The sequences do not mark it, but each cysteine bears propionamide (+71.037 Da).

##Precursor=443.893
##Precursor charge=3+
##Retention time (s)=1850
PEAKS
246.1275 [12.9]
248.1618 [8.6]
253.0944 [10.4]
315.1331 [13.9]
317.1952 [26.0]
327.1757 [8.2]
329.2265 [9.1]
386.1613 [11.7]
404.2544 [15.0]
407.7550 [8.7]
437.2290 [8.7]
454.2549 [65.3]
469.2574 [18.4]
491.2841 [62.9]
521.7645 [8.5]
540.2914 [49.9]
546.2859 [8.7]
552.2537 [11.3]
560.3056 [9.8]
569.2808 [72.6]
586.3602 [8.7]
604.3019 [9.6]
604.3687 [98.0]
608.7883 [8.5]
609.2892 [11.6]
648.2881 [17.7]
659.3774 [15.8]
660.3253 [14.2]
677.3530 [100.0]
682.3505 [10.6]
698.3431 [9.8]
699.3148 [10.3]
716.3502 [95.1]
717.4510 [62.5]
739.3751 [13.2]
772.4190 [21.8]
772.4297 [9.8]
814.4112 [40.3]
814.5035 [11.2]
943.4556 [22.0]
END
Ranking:
1. ICVEHHAFFR: 0.99
PTMs: only the fixed ones | Elemental formula: C61H88N18O14S | Theoretical neutral mass: 1328.6448 Da | Share of listed intensity explained: 27% | Backbone bonds with an ion: 7 of 9 | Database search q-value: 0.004 | Protein: FERM, ARHGEF and pleckstrin domain-containing protein 1 (FARP1, Q9Y4F1) | Species: Homo sapiens | Precursor neutral mass: 1328.657 Da | Stretches of unproven order: F8-R10
Peak annotations:
y3 469.26
y8^2+ 521.76
y4 540.29
y9^2+ 608.79
y9^2+ M+1 609.29
y5-17 660.33
y5 677.35
y6 814.41
y7 943.46

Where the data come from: Sample species: Homo sapiens. Recorded for this sample: material: cerebral cortex; clinical group: chronic traumatic encephalopathy; extract: sarkosyl-insoluble fraction. Digestion enzyme: trypsin. MS instrument: timsTOF Pro.